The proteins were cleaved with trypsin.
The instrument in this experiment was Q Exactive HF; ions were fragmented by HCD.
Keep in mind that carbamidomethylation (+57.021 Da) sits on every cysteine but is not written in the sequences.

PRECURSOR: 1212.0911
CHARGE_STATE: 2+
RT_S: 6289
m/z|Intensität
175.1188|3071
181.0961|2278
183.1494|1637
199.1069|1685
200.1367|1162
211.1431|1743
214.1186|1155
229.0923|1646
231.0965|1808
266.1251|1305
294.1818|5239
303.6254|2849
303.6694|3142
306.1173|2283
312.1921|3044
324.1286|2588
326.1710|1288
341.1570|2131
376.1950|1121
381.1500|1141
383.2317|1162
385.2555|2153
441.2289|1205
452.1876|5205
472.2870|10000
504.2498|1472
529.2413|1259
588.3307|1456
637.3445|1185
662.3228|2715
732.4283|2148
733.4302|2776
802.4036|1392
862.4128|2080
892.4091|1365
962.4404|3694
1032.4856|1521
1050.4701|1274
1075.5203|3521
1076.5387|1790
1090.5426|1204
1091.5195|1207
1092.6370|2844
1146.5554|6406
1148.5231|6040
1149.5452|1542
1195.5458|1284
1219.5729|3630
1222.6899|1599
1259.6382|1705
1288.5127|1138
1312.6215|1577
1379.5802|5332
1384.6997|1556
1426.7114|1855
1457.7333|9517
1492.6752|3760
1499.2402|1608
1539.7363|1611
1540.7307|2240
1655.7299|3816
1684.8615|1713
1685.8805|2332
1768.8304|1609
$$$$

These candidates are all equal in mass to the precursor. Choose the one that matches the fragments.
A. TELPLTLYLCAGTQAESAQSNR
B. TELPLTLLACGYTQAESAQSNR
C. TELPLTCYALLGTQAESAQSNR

(A)

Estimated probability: 0.99
Ion assignments:
175.1188  y1
231.0965  b2
294.1818  PLT-H2O internal
312.1921  PLT internal
326.1710  b3-H2O
376.1950  y3
441.2289  b4
504.2498  y4
637.3445  b6-H2O
662.3228  y6
862.4128  y8
1091.5195  y10
1148.5231  y11
1219.5729  y12
1379.5802  y13
1492.6752  y14
1655.7299  y15
1768.8304  y16